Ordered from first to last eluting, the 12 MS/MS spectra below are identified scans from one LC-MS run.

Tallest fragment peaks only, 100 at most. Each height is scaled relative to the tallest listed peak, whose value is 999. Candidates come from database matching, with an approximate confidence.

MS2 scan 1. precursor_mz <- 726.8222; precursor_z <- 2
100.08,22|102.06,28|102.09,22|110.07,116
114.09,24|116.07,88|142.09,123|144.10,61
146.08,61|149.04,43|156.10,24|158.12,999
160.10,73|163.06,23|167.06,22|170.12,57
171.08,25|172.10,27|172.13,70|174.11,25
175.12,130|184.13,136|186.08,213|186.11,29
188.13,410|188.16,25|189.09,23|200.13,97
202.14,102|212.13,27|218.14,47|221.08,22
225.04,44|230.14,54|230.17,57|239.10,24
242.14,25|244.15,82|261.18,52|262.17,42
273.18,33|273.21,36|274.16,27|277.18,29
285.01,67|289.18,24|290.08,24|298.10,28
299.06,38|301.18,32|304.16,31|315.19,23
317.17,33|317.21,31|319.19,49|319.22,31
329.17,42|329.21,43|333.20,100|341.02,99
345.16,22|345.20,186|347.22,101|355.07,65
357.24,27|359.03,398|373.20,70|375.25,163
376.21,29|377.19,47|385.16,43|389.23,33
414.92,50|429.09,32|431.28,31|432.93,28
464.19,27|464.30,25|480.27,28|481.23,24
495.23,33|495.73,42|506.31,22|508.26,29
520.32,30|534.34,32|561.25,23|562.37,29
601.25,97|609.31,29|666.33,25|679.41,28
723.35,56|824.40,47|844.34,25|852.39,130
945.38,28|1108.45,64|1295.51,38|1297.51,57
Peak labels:
| m/z | ion |
|---|---|
| 102.06 | immonium E |
| 110.07 | immonium H |
| 175.12 | y1 |
| 230.17 | tag ion |
| 304.16 | y2 |
| 345.20 | b1 |
| 464.19 | y3 |
| 480.27 | a2 |
| 495.23 | b7++ |
| 508.26 | b2 |
| 601.25 | y4 |
| 609.31 | b3 |
| 666.33 | b4 |
| 723.35 | b5 |
| 824.40 | a6 |
| 844.34 | y7 |
| 852.39 | b6 |
| 945.38 | y8 |
| 1108.45 | y9 |
Assignment: (tmt)-DYTGGEHC(cam)ER
Match probability: 0.99
Next best: n/a

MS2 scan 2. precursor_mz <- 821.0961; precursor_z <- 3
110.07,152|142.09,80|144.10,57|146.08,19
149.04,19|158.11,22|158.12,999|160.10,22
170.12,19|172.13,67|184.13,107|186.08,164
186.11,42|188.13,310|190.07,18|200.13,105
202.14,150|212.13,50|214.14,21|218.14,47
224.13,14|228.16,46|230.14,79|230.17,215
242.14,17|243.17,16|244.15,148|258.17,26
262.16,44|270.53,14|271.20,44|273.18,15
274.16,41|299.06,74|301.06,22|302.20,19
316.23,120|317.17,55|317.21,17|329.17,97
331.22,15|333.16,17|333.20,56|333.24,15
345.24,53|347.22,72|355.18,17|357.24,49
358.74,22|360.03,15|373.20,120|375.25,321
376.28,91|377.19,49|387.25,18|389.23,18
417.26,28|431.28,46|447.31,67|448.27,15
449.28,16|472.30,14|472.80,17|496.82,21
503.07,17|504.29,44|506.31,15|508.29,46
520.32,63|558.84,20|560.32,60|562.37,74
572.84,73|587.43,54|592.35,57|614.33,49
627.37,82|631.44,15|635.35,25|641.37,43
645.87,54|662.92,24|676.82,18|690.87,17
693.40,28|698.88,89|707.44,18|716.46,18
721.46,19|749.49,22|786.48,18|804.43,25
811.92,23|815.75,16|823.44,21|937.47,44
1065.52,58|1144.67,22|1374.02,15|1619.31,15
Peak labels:
| m/z | ion |
|---|---|
| 110.07 | immonium H |
| 230.17 | tag ion |
| 244.15 | y2-H2O++ |
| 358.74 | b2++ |
| 376.28 | y1 |
| 472.30 | b4++ |
| 472.80 | b4++ 13C |
| 572.84 | b6++ |
| 587.43 | b1 |
| 592.35 | y3 |
| 641.37 | b7++ |
| 693.40 | y4 |
| 698.88 | b8++ |
| 716.46 | b2 |
| 804.43 | y5-H2O |
| 811.92 | b11-NH3++ |
| 937.47 | y6 |
| 1065.52 | y8 |
| 1144.67 | b6 |
Assignment: (tmt)-K(tmt)ELNSNHDGADETSEK(tmt)
Match probability: 0.99
Next best: n/a

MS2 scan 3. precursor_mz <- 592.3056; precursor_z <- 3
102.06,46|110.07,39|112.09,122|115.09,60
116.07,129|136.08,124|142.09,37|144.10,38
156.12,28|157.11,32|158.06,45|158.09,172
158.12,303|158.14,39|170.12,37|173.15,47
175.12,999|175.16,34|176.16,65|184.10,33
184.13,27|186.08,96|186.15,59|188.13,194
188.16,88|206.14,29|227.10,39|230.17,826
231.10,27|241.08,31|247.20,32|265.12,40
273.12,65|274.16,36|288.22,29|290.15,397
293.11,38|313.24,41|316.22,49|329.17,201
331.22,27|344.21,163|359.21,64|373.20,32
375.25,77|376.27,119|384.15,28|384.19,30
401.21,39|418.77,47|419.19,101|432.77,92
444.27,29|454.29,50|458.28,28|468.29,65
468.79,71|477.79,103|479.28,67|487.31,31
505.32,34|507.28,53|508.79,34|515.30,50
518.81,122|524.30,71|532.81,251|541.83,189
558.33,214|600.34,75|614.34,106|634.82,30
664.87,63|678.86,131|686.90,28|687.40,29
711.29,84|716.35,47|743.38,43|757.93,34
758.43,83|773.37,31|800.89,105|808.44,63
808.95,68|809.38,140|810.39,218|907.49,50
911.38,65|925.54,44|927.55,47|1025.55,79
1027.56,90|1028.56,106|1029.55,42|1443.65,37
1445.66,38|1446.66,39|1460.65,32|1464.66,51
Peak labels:
| m/z | ion |
|---|---|
| 102.06 | immonium E |
| 112.09 | immonium R-NH3 |
| 136.08 | immonium Y |
| 157.11 | y1-H2O |
| 158.09 | y1-NH3 |
| 175.12 | y1 |
| 230.17 | tag ion |
| 273.12 | y2-NH3 |
| 290.15 | y2 |
| 316.22 | a1 |
| 344.21 | b1 |
| 419.19 | y3 |
| 432.77 | b3++ |
| 468.29 | b4++ |
| 468.79 | b4++ 13C |
| 479.28 | a2 |
| 507.28 | b2 |
| 524.30 | b5-NH3++ |
| 532.81 | b5++ |
| 614.34 | b6++ |
| 634.82 | y8++ |
| 678.86 | b7++ |
| 711.29 | y5 |
| 716.35 | y9++ |
| 743.38 | b8++ |
| 800.89 | b9++ |
| 911.38 | y7 |
Assignment: (tmt)-NYK(tmt)AEYEEDR
Match probability: 0.99
Next best: n/a

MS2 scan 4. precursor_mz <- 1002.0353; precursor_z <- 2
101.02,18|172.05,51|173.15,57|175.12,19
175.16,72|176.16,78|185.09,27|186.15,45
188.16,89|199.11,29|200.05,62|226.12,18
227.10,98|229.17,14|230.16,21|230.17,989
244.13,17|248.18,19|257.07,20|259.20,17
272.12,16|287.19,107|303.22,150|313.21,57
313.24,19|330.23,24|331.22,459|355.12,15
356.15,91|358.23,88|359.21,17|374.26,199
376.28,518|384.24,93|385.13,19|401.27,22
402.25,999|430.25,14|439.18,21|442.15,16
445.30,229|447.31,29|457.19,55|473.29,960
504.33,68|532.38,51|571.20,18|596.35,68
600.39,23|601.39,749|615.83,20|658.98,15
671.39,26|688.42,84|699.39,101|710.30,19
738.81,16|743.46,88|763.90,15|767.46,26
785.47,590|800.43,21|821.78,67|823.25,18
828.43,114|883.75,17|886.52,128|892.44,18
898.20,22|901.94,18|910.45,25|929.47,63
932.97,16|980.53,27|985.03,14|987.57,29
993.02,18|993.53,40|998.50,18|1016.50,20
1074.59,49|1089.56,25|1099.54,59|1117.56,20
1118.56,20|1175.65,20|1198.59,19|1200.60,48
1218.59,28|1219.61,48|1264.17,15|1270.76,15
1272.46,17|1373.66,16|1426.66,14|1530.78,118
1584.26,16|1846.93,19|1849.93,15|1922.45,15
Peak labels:
| m/z | ion |
|---|---|
| 185.09 | int(PS) |
| 199.11 | int(TP) |
| 226.12 | int(PQ) |
| 227.10 | int(PE) |
| 230.17 | tag ion |
| 303.22 | a1 |
| 331.22 | b1 |
| 356.15 | int(PEE) |
| 374.26 | a2 |
| 376.28 | y1 |
| 384.24 | b2-H2O |
| 402.25 | b2 |
| 445.30 | a3 |
| 457.19 | int(PEET) |
| 473.29 | b3 |
| 504.33 | y2 |
| 601.39 | y3 |
| 671.39 | y4-NH3 |
| 688.42 | y4 |
| 699.39 | b5 |
| 767.46 | y5-H2O |
| 785.47 | y5 |
| 800.43 | a6 |
| 828.43 | b6 |
| 886.52 | y6 |
| 929.47 | b7 |
| 987.57 | y7 |
| 993.02 | precursor-H2O++ |
| 993.53 | precursor-NH3++ |
| 998.50 | b8-H2O |
| 1016.50 | b8 |
| 1074.59 | y8 |
| 1089.56 | a9 |
| 1099.54 | b9-H2O |
| 1117.56 | b9 |
| 1118.56 | b9 13C |
| 1175.65 | y9 |
| 1200.60 | b10-H2O |
| 1218.59 | b10 |
| 1530.78 | y12 |
Assignment: (tmt)-TAAPEETSTTPSPQK(tmt)
Match probability: 0.99
Next best: n/a

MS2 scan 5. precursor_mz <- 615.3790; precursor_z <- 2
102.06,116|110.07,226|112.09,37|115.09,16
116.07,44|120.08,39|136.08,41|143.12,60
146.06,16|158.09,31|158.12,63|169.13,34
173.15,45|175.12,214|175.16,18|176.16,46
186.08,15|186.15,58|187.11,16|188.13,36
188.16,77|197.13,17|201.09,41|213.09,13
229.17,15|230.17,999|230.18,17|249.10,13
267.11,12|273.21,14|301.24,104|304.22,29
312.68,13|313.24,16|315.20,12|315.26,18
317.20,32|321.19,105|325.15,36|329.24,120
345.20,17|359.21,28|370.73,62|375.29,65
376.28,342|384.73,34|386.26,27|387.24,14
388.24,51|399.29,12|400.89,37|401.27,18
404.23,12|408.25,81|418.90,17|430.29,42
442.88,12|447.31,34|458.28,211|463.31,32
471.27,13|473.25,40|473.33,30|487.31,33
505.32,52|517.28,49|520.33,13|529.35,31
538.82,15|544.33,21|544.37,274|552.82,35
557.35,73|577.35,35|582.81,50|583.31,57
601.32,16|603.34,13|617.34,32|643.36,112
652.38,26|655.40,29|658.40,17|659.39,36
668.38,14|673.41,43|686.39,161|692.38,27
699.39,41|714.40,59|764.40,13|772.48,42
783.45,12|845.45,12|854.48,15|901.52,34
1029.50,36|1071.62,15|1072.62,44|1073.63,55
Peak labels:
| m/z | ion |
|---|---|
| 102.06 | immonium E |
| 230.17 | tag ion |
| 301.24 | a1 |
| 329.24 | b1 |
| 376.28 | y1 |
| 430.29 | a2 |
| 447.31 | y2 |
| 458.28 | b2 |
| 529.35 | a3 |
| 544.37 | y3 |
| 557.35 | b3 |
| 655.40 | y4-H2O |
| 658.40 | a4 |
| 668.38 | b4-H2O |
| 673.41 | y4 |
| 686.39 | b4 |
| 772.48 | y5 |
| 783.45 | b5 |
| 854.48 | b6 |
| 901.52 | y6 |
Assignment: (tmt)-VEVEPAK(tmt)
Match probability: 0.99
Next best: n/a

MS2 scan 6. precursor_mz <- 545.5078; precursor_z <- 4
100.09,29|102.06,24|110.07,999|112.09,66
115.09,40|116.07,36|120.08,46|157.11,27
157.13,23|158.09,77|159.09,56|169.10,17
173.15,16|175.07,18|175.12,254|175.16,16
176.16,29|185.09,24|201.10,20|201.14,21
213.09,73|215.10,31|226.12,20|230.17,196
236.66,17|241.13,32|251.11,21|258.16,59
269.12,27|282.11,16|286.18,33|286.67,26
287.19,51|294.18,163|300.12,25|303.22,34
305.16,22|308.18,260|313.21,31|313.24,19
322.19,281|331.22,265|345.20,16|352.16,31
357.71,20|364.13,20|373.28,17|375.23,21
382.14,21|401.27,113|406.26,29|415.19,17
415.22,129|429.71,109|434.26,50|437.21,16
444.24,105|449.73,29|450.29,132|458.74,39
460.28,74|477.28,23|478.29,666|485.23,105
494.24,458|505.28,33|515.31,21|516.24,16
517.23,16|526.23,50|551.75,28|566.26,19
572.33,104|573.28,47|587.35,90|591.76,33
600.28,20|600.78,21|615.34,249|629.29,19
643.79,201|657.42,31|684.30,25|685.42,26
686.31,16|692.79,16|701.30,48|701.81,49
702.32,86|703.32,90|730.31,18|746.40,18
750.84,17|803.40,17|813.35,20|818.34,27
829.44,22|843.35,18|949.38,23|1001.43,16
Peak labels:
| m/z | ion |
|---|---|
| 102.06 | immonium E |
| 110.07 | immonium H |
| 112.09 | immonium R-NH3 |
| 120.08 | immonium F |
| 157.11 | y1-H2O |
| 158.09 | y1-NH3 |
| 159.09 | immonium W |
| 175.12 | y1 |
| 185.09 | int(SP) |
| 213.09 | int(PD) |
| 215.10 | int(VD) |
| 230.17 | tag ion |
| 258.16 | y2-CH4SO |
| 282.11 | int(DSP-H2O) |
| 300.12 | int(DSP) |
| 303.22 | a1 |
| 308.18 | b3++ |
| 331.22 | b1 |
| 352.16 | int(HVD) |
| 357.71 | b4++ |
| 415.19 | int(ERE) |
| 415.22 | b5++ |
| 444.24 | y3-CH4SO |
| 449.73 | b6-H2O++ |
| 450.29 | a2 |
| 458.74 | b6++ |
| 460.28 | b2-H2O |
| 478.29 | b2 |
| 494.24 | y7-CH4SO++ |
| 517.23 | y7-H2O++ |
| 526.23 | y7++ |
| 573.28 | y4-CH4SO |
| 587.35 | a3 |
| 615.34 | b3 |
| 702.32 | y5-CH4SO |
| 829.44 | b5 |
Assignment: (tmt)-TFHVDSPDEREEWM(ox)R
Match probability: 0.98
Next best: n/a

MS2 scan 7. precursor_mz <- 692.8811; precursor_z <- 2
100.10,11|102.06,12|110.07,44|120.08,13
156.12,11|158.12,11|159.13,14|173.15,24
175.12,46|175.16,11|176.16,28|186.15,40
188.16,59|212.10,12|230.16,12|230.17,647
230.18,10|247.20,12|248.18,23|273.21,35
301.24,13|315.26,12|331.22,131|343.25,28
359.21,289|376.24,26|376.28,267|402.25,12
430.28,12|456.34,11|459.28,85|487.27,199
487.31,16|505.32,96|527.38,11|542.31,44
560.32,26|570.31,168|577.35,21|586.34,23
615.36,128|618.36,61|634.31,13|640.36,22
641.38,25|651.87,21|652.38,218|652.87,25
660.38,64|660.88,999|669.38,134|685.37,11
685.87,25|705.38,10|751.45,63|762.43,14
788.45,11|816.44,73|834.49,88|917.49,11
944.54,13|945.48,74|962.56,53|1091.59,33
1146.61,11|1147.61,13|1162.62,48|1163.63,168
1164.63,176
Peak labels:
| m/z | ion |
|---|---|
| 102.06 | immonium E |
| 120.08 | immonium F |
| 230.17 | tag ion |
| 331.22 | a1 |
| 359.21 | b1 |
| 376.28 | y1 |
| 459.28 | a2 |
| 487.27 | b2 |
| 487.31 | y2-H2O |
| 505.32 | y2 |
| 570.31 | b3-CH4SO |
| 634.31 | b3 |
| 652.38 | y3 |
| 660.88 | precursor-CH4SO++ |
| 669.38 | b4-CH4SO |
| 751.45 | y4 |
| 816.44 | b5-CH4SO |
| 834.49 | y5-CH4SO |
| 945.48 | b6-CH4SO |
| 962.56 | y6-CH4SO |
Assignment: (tmt)-EQM(ox)VFEK(tmt)
Match probability: 0.99
Next best: n/a

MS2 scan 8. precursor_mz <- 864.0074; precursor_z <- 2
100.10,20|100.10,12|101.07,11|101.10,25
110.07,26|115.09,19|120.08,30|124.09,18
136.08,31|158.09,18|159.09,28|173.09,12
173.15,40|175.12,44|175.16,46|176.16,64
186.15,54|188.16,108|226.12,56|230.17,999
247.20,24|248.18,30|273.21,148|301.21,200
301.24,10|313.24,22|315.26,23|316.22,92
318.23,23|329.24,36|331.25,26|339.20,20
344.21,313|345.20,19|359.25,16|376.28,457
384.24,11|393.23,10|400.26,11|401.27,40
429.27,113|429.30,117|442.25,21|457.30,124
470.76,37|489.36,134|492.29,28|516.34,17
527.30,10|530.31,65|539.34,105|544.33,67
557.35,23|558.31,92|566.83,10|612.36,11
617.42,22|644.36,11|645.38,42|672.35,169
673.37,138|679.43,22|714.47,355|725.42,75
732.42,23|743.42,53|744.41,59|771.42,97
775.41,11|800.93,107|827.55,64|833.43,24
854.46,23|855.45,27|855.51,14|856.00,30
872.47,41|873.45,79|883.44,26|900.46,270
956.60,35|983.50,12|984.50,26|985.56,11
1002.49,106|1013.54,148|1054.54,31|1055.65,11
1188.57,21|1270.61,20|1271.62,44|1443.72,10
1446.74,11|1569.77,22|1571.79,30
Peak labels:
| m/z | ion |
|---|---|
| 101.07 | immonium Q |
| 230.17 | tag ion |
| 273.21 | a1 |
| 301.21 | b1 |
| 339.20 | int(LPQ) |
| 359.25 | y1-NH3 |
| 376.28 | y1 |
| 401.27 | a2 |
| 429.27 | b2 |
| 489.36 | y2 |
| 530.31 | a3 |
| 558.31 | b3 |
| 617.42 | y3 |
| 644.36 | a4 |
| 672.35 | b4 |
| 714.47 | y4 |
| 743.42 | a5 |
| 771.42 | b5 |
| 827.55 | y5 |
| 872.47 | a6 |
| 883.44 | b6-NH3 |
| 900.46 | b6 |
| 956.60 | y6 |
| 985.56 | a7 |
| 1013.54 | b7 |
Assignment: (tmt)-AQENVELPQLK(tmt)
Match probability: 0.99
Next best: n/a

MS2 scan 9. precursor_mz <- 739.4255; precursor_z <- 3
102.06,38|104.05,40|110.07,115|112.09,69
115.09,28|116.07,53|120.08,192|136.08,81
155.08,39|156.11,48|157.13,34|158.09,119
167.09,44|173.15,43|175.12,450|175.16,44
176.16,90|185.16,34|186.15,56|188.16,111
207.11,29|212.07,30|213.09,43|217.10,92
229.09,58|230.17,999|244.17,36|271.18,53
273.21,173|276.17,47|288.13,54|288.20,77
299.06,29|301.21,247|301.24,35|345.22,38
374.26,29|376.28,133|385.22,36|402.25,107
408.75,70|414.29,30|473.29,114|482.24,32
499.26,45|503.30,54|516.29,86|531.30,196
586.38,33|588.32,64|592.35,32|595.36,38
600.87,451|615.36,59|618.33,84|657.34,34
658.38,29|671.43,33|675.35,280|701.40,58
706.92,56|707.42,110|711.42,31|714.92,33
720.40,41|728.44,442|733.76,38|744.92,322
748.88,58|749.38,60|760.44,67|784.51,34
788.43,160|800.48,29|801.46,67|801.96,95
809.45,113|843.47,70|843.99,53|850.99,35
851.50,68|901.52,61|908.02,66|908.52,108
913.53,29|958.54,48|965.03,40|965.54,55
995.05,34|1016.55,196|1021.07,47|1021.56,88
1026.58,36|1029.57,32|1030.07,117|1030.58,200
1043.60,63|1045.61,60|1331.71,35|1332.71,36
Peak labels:
| m/z | ion |
|---|---|
| 102.06 | immonium E |
| 112.09 | immonium R-NH3 |
| 158.09 | y1-NH3 |
| 175.12 | y1 |
| 229.09 | int(NN) |
| 230.17 | tag ion |
| 271.18 | y2-NH3 |
| 273.21 | a1 |
| 288.20 | y2 |
| 301.21 | b1 |
| 374.26 | a2 |
| 385.22 | y3-NH3 |
| 402.25 | b2 |
| 473.29 | int(DK(tmt)) |
| 499.26 | y4-NH3 |
| 503.30 | a3 |
| 516.29 | y4 |
| 531.30 | b3 |
| 586.38 | int(LDK(tmt)) |
| 588.32 | int(DK(tmt)D) |
| 592.35 | y8-NH3++ |
| 600.87 | y8++ |
| 615.36 | y5 |
| 618.33 | b4 |
| 657.34 | b5-H2O |
| 658.38 | y9++ |
| 675.35 | b5 |
| 701.40 | int(LDK(tmt)D) |
| 711.42 | y6-NH3 |
| 714.92 | y10++ |
| 728.44 | y6 |
| 733.76 | precursor-NH3+++ |
| 744.92 | b10++ |
| 760.44 | a6 |
| 788.43 | b6 |
| 801.46 | b11++ |
| 801.96 | b11++ 13C |
| 843.47 | y7 |
| 850.99 | b12++ |
| 851.50 | b12++ 13C |
| 901.52 | b7 |
| 908.02 | b13++ |
| 908.52 | b13++ 13C |
| 958.54 | y15++ |
| 965.03 | b14++ |
| 965.54 | b14++ 13C |
| 1016.55 | b8 |
Assignment: (tmt)-ATESGILDK(tmt)DLVNNLR
Match probability: 0.99
Next best: n/a

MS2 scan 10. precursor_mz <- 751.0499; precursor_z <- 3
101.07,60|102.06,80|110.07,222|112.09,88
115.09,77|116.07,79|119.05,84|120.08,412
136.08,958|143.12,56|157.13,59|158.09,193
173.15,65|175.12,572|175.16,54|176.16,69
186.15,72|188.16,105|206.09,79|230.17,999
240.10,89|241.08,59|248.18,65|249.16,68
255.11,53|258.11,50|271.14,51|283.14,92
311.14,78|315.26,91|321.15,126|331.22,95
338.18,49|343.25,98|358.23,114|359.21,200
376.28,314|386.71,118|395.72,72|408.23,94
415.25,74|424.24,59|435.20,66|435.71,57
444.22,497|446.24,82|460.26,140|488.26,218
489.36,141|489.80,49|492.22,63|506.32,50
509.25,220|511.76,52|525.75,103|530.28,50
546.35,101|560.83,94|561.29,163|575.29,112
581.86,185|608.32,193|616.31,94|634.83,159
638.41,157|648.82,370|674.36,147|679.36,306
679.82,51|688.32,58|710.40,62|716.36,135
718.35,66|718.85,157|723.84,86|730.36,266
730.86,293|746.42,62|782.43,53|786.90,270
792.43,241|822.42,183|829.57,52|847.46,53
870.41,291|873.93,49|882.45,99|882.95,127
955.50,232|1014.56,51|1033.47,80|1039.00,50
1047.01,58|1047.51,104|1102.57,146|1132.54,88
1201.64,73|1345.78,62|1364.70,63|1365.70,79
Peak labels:
| m/z | ion |
|---|---|
| 101.07 | immonium Q |
| 102.06 | immonium E |
| 112.09 | immonium R-NH3 |
| 120.08 | immonium F |
| 136.08 | immonium Y |
| 158.09 | y1-NH3 |
| 175.12 | y1 |
| 230.17 | tag ion |
| 240.10 | int(EQ-H2O) |
| 258.11 | int(EQ) |
| 271.14 | int(VGN) |
| 283.14 | int(FY-CO) |
| 311.14 | int(FY) |
| 321.15 | y2-NH3 |
| 331.22 | a1 |
| 338.18 | y2 |
| 359.21 | b1 |
| 386.71 | b4++ |
| 435.20 | y3-NH3 |
| 435.71 | b5-NH3++ |
| 444.22 | b5++ |
| 460.26 | a2 |
| 488.26 | b2 |
| 492.22 | y4-NH3 |
| 509.25 | y4 |
| 525.75 | b6++ |
| 575.29 | b7++ |
| 608.32 | y5 |
| 616.31 | b3 |
| 648.82 | b8++ |
| 679.36 | y6 |
| 730.36 | b9++ |
| 730.86 | b9++ 13C |
| 786.90 | b10++ |
| 792.43 | y7 |
| 822.42 | b11++ |
| 870.41 | b5-NH3 |
| 873.93 | y14-NH3++ |
| 882.45 | y14++ |
| 882.95 | y14++ 13C |
| 955.50 | y8 |
| 1033.47 | b6-NH3 |
| 1102.57 | y9 |
| 1132.54 | b7-NH3 |
| 1201.64 | y10 |
| 1364.70 | y11 |
| 1365.70 | y11 13C |
Assignment: (tmt)-EEQRDYVFYLAVGNYR
Match probability: 0.99
Next best: n/a

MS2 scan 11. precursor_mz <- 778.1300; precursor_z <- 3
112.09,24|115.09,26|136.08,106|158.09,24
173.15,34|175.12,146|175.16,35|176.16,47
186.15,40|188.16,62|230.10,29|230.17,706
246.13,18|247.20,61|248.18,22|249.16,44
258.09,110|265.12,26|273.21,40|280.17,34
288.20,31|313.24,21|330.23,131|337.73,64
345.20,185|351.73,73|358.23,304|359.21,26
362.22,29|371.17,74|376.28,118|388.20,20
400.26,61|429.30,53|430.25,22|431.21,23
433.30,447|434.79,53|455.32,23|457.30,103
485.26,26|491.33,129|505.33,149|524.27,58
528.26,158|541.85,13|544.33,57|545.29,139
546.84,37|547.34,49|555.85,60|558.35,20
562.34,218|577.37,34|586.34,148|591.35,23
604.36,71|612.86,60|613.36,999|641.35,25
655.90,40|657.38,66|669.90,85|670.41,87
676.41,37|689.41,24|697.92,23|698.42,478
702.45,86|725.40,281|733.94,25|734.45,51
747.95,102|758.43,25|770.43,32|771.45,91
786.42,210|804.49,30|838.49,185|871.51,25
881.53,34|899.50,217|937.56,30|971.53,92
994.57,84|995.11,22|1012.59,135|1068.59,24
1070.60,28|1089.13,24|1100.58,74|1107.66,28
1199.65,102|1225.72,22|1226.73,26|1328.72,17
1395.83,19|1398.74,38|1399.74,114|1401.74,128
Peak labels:
| m/z | ion |
|---|---|
| 136.08 | immonium Y |
| 230.17 | tag ion |
| 345.20 | b1 |
| 351.73 | b2++ |
| 376.28 | y1 |
| 400.26 | b3++ |
| 433.30 | y2 |
| 455.32 | int(K(tmt)P) |
| 505.33 | b5++ |
| 524.27 | int(PPLTD) |
| 544.33 | y3-H2O |
| 546.84 | b6-H2O++ |
| 547.34 | b6-H2O++ 13C |
| 555.85 | b6++ |
| 562.34 | y3 |
| 604.36 | b7-H2O++ |
| 613.36 | b7++ |
| 669.90 | b8++ |
| 670.41 | b8++ 13C |
| 689.41 | b9-H2O++ |
| 698.42 | b9++ |
| 702.45 | b2 |
| 725.40 | y4 |
| 747.95 | b10++ |
| 804.49 | b11++ |
| 838.49 | y5 |
| 937.56 | y6 |
| 994.57 | y7 |
| 1107.66 | y8 |
| 1225.72 | b7 |
| 1226.73 | b7 13C |
| 1395.83 | b9 |
Assignment: (tmt)-DK(tmt)PPLTDIGVLYEGK(tmt)
Match probability: 0.99
Next best: n/a

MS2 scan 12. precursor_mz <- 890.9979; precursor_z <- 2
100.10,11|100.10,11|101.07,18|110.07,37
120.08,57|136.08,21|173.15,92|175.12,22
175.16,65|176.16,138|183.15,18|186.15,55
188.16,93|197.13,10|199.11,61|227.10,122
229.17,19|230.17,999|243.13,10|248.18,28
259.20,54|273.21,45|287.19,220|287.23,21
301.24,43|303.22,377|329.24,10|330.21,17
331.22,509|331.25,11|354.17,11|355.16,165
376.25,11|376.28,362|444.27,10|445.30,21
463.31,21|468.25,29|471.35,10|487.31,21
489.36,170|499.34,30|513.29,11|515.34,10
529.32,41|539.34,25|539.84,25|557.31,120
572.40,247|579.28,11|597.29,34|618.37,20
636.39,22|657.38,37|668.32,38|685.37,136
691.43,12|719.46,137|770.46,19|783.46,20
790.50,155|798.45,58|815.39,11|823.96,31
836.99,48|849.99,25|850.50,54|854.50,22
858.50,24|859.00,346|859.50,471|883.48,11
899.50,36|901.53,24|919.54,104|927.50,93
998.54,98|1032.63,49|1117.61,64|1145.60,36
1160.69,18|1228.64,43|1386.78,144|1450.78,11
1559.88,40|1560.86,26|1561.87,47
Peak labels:
| m/z | ion |
|---|---|
| 101.07 | immonium Q |
| 120.08 | immonium F |
| 230.17 | tag ion |
| 303.22 | a1 |
| 331.22 | b1 |
| 355.16 | int(PEQ) |
| 376.28 | y1 |
| 468.25 | int(PEQL) |
| 471.35 | y2-H2O |
| 489.36 | y2 |
| 529.32 | a3 |
| 557.31 | b3 |
| 572.40 | y3-CH4SO |
| 597.29 | int(PEQLE) |
| 636.39 | y3 |
| 657.38 | a4 |
| 668.32 | int(PEQLEA) |
| 685.37 | b4 |
| 719.46 | y4-CH4SO |
| 770.46 | a5 |
| 783.46 | y4 |
| 790.50 | y5-CH4SO |
| 798.45 | b5 |
| 854.50 | y5 |
| 859.00 | precursor-CH4SO++ |
| 859.50 | precursor-CH4SO++ 13C |
| 899.50 | a6 |
| 919.54 | y6-CH4SO |
| 927.50 | b6 |
| 998.54 | b7 |
| 1032.63 | y7-CH4SO |
| 1117.61 | a8 |
| 1145.60 | b8 |
| 1160.69 | y8-CH4SO |
| 1228.64 | b9-CH4SO |
| 1386.78 | y10-CH4SO |
| 1450.78 | y10 |
Assignment: (tmt)-TPEQLEAFM(ox)LK(tmt)
Match probability: 0.99
Next best: n/a

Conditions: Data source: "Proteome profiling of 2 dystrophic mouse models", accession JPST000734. The sample was obtained from Mus musculus. The protease used was trypsin. The instrument in this experiment was Q Exactive; ions were fragmented by HCD.